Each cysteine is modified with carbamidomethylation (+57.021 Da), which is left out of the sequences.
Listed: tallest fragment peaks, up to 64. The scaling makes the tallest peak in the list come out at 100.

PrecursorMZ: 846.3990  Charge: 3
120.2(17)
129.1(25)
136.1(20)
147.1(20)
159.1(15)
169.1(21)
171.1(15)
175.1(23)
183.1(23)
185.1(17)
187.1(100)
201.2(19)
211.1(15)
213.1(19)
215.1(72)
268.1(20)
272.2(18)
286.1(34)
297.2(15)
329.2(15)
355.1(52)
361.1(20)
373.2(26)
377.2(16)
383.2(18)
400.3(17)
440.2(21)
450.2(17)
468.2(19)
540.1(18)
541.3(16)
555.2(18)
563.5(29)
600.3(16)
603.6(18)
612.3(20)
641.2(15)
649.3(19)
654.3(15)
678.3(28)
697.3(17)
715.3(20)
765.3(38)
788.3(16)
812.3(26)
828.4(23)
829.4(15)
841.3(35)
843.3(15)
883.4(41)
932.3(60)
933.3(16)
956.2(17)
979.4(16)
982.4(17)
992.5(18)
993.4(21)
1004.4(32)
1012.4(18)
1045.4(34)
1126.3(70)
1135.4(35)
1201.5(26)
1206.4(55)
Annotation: 147.1 y1, 377.2 y3, 540.1 y4, 641.2 y5, 788.3 y6, 932.3 y8, 1045.4 y9, 1201.5 y11, 654.3 b4, 1012.4 b7, 1126.3 b8, 612.3 b9++, 765.3 b5-NH3, 1206.4 b9-NH3, 697.3 b11++ or y13-H2O++, 120.2 imm F, 136.1 imm Y, 933.3 y8 isotope
ID: [+42.0106]-YRYEQDDNPLGVIGSFTYTEK
Match confidence: 0.65
Lower-ranked matches: something else (0.35)

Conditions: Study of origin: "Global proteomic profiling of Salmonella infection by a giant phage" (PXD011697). The analysed material came from Salmonella phage SPN3US. Sample details: material: cells; medium: M9CA medium with glucose. Digestion enzyme: trypsin. Spectra from Orbitrap Fusion Lumos. Low-resolution MS/MS; allow 0.5 m/z on fragment masses.